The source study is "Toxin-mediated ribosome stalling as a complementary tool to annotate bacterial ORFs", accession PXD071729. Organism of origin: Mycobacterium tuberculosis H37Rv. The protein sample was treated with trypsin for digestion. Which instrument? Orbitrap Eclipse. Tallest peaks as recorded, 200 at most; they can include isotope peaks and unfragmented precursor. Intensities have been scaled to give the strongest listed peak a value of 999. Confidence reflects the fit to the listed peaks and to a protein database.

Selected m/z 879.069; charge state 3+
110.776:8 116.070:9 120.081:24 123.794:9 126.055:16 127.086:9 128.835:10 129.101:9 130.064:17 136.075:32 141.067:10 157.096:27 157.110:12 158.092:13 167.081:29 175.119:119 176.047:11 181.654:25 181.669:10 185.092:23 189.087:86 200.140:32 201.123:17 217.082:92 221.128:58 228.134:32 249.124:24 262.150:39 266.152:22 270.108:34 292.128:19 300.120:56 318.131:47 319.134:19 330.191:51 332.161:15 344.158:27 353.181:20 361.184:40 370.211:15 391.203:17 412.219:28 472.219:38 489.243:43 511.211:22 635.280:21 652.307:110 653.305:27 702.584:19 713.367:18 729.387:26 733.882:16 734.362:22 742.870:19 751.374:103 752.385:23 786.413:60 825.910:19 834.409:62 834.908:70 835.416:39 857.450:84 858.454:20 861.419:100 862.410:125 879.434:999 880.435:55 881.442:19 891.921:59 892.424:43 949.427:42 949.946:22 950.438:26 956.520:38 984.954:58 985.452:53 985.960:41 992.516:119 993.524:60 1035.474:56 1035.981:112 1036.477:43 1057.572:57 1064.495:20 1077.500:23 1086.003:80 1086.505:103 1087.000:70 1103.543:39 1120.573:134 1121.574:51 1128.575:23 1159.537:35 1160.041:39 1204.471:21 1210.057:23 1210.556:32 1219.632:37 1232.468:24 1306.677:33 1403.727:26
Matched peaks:
- 175.119: y(1)
- 361.184: y(3)
- 489.243: y(4)
- 652.307: y(5)
- 751.374: y(6)
- 992.516: y(8)
- 1120.573: y(9)
- 1219.632: y(10)
- 1306.677: y(11)
- 1403.727: y(12)
- 891.921: y(15)++
- 949.427: y(16)++
- 984.954: y(17)++
- 1035.474: y(18)++
- 1086.003: y(19)++
- 1159.537: y(20)++
- 1210.057: y(21)++
- 217.082: b(2)
- 318.131: b(3)
- 1232.468: b(11)
- 157.110: y(1)-H2O
- 158.092: y(1)-NH3
- 344.158: y(3)-NH3
- 472.219: y(4)-NH3
- 635.280: y(5)-NH3
- 861.419: y(7)-H2O
- 862.410: y(7)-NH3
- 1103.543: y(9)-NH3
- 1077.500: y(19)-NH3++
- 300.120: b(3)-H2O
- 189.087: a(2)
- 1204.471: a(11)
- 157.096: internal PS-CO
- 167.081: internal PS-H2O
- 185.092: internal PS
- 200.140: internal VQ-CO
- 221.128: internal TF-CO
- 228.134: internal VQ
- 249.124: internal TF
- 292.128: internal YQ
- 370.211: internal QIQ
- 412.219: internal QPSV
- 120.081: immonium F
- 136.075: immonium Y
- 319.134: b(3) M+1
- 653.305: y(5) M+1
- 892.424: y(15)++ M+1
- 985.452: y(17)++ M+1
- 985.960: y(17)++ M+2
- 993.524: y(8) M+1
- 1035.981: y(18)++ M+1
- 1036.477: y(18)++ M+2
- 1086.505: y(19)++ M+1
- 1087.000: y(19)++ M+2
- 1121.574: y(9) M+1
- 1160.041: y(20)++ M+1
- 1210.556: y(21)++ M+1
Leading candidate: SETFTTADDNQPSVQIQVYQGER and a sodium ion in place of a proton (+21.982 Da), position not fixed by the fragments, probable, 90%
Precursor neutral mass: 2634.185 Da